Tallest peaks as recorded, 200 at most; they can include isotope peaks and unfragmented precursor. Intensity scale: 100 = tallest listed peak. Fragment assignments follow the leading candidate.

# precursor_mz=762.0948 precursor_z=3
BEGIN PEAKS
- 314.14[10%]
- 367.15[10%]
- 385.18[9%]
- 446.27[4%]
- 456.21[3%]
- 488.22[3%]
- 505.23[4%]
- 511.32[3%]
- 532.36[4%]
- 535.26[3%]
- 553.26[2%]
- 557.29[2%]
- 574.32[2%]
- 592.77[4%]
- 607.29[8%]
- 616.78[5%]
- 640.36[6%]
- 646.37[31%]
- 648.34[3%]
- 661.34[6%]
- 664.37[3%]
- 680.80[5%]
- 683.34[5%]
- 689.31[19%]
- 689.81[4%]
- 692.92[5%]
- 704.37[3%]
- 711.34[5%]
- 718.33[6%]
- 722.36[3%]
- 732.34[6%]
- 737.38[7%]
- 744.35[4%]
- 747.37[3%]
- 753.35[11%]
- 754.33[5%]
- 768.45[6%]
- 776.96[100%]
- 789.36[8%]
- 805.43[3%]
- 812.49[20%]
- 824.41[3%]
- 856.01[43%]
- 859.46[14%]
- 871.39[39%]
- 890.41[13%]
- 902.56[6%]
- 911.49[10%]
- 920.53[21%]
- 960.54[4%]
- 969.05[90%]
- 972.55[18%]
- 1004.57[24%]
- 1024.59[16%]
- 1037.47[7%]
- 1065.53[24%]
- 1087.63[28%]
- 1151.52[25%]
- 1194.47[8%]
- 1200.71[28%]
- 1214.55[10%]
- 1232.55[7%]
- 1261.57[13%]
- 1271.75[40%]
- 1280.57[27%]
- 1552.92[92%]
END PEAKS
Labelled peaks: 532.36 y(4)+; 902.56 y(7)+; 1087.63 y(9)+; 1200.71 y(10)+; 1271.75 y(11)+; 692.92 y(12)++; 1552.92 y(14)+; 776.96 y(14)++; 812.49 y(15)++; 856.01 y(16)++; 920.53 y(17)++; 969.05 y(18)++; 646.37 y(18)+++; 1004.57 y(19)++; 768.45 y(14)-NH3++; 960.54 y(18)-NH3++; 314.14 int PES; 385.18 int APES
Top hit: LYAPESAPALALNAQIEKTKR - very strong, 99%
Elemental formula: C102H170N28O31
Precursor mass error: +1.7 ppm
Matched intensity: 58%
Bond coverage: 12 of 20
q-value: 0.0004
Measured neutral mass: 2283.263 Da
Stretches of unproven order: L1-Y2, P8-A9, N13-A14, Q15-E17, K18-R21

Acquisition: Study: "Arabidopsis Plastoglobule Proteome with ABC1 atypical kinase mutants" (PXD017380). The sample originates from Arabidopsis thaliana. Sample conditions: strain: Col-0; time: 2.5 weeks growth; medium: soil, 16 hour photoperiod. Protease for the digest: trypsin. The instrument in this experiment was Q Exactive.